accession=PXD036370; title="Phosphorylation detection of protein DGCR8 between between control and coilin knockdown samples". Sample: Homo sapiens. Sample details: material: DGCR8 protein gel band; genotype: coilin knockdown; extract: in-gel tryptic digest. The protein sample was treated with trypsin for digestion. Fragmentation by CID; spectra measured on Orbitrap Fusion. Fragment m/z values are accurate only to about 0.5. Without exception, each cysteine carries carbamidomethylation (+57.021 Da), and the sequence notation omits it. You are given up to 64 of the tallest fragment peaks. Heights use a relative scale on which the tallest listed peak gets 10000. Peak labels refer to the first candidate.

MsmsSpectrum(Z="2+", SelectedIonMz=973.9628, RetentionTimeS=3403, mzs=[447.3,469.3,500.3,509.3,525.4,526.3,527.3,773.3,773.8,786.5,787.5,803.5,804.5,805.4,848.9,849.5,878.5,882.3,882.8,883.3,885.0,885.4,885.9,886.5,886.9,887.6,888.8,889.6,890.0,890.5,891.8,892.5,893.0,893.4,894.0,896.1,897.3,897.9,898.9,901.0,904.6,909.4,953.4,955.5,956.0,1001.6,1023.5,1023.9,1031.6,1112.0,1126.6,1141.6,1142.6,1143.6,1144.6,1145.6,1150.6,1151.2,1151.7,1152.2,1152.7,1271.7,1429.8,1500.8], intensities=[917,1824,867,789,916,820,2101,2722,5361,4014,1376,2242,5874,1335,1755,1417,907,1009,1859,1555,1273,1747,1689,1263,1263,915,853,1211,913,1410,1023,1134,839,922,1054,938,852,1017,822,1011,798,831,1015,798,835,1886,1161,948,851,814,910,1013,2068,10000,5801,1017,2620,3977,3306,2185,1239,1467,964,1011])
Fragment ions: y7 at 803.5, y11 at 1143.6, y12 +Q at 1271.7, y14 +SA at 1429.8, y15 +A at 1500.8, b4 at 447.3, b8 at 804.5, b5-H2O at 500.3, b8-H2O at 786.5, b12-H2O at 1126.6, b8 13C at 805.4
Ranked matches:
  M(ox)SIVASAQPGGEPLCTVDV (probable, 90%)
Monoisotopic mass: 1945.9125 Da; Matched intensity: 27%; Bond coverage: 5 of 18; Source protein: Microprocessor complex subunit DGCR8 (DGCR8, Q8WYQ5); Species: Homo sapiens; Observed mass: 1945.911 Da; Order taken from the database: M1-V4, S6-A7, P9-E12, P13-V19